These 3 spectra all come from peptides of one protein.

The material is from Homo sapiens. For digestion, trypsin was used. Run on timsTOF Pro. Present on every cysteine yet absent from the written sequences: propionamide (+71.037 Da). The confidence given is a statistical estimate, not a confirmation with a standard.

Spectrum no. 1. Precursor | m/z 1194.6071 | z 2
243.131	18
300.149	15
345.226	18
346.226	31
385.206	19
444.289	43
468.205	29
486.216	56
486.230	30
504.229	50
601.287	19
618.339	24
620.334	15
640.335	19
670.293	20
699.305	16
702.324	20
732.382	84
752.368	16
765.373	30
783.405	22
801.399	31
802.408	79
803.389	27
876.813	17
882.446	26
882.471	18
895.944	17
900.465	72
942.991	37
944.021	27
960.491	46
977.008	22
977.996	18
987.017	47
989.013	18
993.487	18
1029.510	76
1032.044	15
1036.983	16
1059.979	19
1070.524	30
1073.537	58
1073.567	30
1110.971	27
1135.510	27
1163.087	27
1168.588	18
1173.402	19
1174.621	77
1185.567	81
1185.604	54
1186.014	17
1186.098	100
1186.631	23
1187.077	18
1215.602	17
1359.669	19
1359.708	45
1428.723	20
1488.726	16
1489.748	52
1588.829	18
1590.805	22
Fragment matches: {"345.226": "y3+ +VAR", "444.289": "y4+ +V", "618.339": "y5+ +C", "732.382": "y6+ +N", "960.491": "y8+ +DL", "1073.567": "y9+ +L", "1174.621": "y10+ +T", "1359.708": "y12+ +GQ", "1488.726": "y13+ +E", "942.991": "y17++", "1073.537": "y20++ +SSS", "243.131": "b2+ +IE", "504.229": "b5+ +SSS", "601.287": "b6+ +P", "702.324": "b7+ +T", "801.399": "b8+ +V", "900.465": "b9+ +V", "1029.510": "b10+ +E", "1428.723": "b14+", "977.996": "y18-NH3++", "486.216": "b5-H2O+", "882.446": "b9-H2O+", "1185.604": "prec-H2O++", "1186.098": "prec-NH3++", "385.206": "internal-SPTV"}
Sequences that fit:
  IESSSPTVVEGQTLDLNCVVAR	firm

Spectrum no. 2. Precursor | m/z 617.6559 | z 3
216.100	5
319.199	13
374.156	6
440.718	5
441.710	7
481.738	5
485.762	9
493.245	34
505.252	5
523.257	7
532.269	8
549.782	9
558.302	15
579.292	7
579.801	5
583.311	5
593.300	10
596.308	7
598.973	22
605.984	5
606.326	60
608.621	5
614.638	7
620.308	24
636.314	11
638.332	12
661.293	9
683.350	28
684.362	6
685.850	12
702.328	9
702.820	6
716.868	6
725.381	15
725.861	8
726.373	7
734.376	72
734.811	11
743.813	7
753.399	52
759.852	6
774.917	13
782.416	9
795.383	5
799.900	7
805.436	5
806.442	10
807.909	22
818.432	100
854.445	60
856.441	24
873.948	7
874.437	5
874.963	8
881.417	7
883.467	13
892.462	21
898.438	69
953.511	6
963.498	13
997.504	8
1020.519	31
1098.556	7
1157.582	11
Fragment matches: {"319.199": "y3+ +TAK", "493.245": "y4+ +C", "606.326": "y5+ +I", "753.399": "y6+ +F", "854.445": "y7+ +T", "953.511": "y8+ +V", "725.381": "y13++", "774.917": "y14++ +V", "818.432": "y15++ +S", "216.100": "b2+ +SQ", "558.302": "b5+ +SVR", "898.438": "b9+", "997.504": "b10+ +V", "1098.556": "b11+ +T", "549.782": "b11++", "716.868": "y13-NH3++", "873.948": "y16-NH3++", "638.332": "b6-NH3+", "881.417": "b9-NH3+", "440.718": "b9-H2O++"}
Sequences that fit:
  SQSVRPGADVTFICTAK	firm

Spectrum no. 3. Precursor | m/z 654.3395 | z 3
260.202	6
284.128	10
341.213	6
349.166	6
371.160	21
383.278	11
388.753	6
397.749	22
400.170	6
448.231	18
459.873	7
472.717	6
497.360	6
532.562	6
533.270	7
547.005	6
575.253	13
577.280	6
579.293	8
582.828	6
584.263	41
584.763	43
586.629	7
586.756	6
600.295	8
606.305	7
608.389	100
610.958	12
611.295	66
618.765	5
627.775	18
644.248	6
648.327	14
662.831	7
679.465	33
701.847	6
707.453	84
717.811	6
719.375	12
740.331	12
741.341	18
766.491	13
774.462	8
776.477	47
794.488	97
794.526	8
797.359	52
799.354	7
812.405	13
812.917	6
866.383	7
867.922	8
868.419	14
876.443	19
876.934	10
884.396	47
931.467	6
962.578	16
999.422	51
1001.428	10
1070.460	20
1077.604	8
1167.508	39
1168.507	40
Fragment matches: {"349.166": "y2+ +CR", "448.231": "y3+ +V", "611.295": "y4+ +Y", "740.331": "y5+ +E", "797.359": "y6+ +G", "884.396": "y7+ +S", "999.422": "y8+ +D", "1070.460": "y9+ +A", "1167.508": "y10+ +P", "584.263": "y10++", "627.775": "y11++ +S", "741.341": "y13++ +QV", "383.278": "b3+ +LRL", "608.389": "b5+ +PQ", "707.453": "b6+ +V", "794.488": "b7+ +S", "397.749": "b7++", "962.578": "b9+ +PA", "1077.604": "b10+ +D", "582.828": "b11++ +S", "866.383": "y7-H2O+", "575.253": "y10-H2O++", "618.765": "y11-H2O++", "776.477": "b7-H2O+", "679.465": "a6+", "766.491": "a7+", "648.327": "prec-H2O+++", "584.763": "y10++ 13C", "1168.507": "y10+ 13C"}
Sequences that fit:
  LRLPQVSPADSGEYVCR	firm

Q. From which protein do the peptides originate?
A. Basement membrane-specific heparan sulfate proteoglycan core protein (HSPG2, P98160).